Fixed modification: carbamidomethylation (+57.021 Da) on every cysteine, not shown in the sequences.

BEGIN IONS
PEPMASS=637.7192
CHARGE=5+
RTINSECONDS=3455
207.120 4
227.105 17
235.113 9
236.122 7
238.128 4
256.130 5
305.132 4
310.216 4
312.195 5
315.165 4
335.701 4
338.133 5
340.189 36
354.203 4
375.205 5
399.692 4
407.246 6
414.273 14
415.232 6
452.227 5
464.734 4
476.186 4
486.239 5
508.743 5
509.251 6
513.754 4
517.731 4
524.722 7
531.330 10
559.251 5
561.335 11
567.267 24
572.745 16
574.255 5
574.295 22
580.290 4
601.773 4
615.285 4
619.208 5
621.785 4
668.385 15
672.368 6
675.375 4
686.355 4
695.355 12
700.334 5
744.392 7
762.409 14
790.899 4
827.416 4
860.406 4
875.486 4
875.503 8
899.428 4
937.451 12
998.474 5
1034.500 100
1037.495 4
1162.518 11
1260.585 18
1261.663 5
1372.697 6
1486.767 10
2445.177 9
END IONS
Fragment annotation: y_4 at 531.33, y_5 at 668.39, y_8 at 937.45, y_9 at 1034.50, y_10^2 at 574.30, y_12^2 at 695.36, y_13 at 1486.77, y_18^3 at 675.38, b_9^2 at 524.72, b_11 at 1260.59, y_9-18^2 at 508.74, y_9-17^2 at 509.25, y_12-17 at 1372.70, y_12-18^2 at 686.36, b_10-17^2 at 572.75, b_11-18^2 at 621.79, internal PEI at 340.19, internal PD[Dehydrated]GDHD at 619.21
Sequence: YASICQMHGIVPIVEPEILPD[Dehydrated]GDHDLKR [20%]; alternatively YASICQMHGIVPIVEPEILPDGD[Dehydrated]HDLKR [20%]; alternatively anything else [60%]
Positional isomers that this scan does not fully resolve.

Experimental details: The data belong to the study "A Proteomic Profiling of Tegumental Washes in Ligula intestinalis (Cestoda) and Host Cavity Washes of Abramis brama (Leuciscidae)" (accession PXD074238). Cleavage enzyme: trypsin. For these measurements the instrument was timsTOF Pro.